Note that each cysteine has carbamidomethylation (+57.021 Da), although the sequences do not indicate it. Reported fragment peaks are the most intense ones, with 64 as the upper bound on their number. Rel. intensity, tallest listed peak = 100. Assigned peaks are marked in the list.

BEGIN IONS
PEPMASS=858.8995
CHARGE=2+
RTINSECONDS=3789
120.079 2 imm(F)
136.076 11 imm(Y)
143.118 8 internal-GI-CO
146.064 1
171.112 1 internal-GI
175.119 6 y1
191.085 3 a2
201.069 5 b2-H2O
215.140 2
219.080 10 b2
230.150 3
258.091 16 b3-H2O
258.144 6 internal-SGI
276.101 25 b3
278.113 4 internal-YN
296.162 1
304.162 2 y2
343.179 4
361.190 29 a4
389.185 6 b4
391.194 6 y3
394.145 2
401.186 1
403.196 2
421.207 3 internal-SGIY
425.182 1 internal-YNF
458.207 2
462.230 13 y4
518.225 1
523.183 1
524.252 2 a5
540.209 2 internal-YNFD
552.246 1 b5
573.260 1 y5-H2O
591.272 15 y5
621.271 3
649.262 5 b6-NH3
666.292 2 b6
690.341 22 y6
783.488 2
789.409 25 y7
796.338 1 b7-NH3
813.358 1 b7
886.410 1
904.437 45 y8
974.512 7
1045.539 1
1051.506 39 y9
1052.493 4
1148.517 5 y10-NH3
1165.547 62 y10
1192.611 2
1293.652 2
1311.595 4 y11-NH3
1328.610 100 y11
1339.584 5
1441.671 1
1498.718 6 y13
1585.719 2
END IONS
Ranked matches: {"MSGIYNFDVVEASER": 0.99}
PTMs: none | Bond coverage: 13 of 14 | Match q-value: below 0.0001 | Organism: Sordaria macrospora | Observed mass: 1715.784 Da | Residues the ladder does not order: M1-S2

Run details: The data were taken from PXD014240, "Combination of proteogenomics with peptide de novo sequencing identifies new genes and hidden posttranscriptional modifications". The sample was prepared from Sordaria macrospora. Sample details: strain: R19027 (wild type); genotype: wild type; genome: PRJNA391581; material: mycelium; time: 7 days; medium: BMM liquid medium; method: trypsin digestion, pH 8. Proteins were cut into peptides with trypsin.